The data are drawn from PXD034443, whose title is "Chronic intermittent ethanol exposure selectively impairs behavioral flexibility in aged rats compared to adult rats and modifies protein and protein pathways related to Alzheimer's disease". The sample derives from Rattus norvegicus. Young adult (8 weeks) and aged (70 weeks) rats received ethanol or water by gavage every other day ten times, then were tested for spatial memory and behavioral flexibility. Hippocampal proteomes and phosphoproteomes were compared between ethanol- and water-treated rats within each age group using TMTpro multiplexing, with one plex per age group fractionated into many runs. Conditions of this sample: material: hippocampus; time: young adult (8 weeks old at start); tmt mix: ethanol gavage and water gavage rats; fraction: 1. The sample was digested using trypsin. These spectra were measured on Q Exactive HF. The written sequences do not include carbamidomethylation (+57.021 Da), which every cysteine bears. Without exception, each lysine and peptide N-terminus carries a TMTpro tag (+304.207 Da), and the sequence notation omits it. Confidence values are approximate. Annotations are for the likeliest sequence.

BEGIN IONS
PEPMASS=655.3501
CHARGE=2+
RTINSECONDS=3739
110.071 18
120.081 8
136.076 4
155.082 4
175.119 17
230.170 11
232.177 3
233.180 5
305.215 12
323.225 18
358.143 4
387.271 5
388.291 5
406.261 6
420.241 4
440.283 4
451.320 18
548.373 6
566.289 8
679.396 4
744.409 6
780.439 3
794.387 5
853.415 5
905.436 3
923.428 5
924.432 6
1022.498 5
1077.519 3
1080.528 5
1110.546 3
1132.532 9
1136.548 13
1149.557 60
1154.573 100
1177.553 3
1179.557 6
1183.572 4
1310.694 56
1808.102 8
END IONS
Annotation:
- y1, 175.119
- y3, 387.271
- y6, 744.409
- b1, 406.261
- b2, 566.289
- b4, 794.387
- b5, 923.428
- b6, 1022.498
- intact tag, 305.215
Suggested sequence: TCPMEVLR
Estimated probability: 0.80
Other possibilities: -
Neutral mass: 1308.686 Da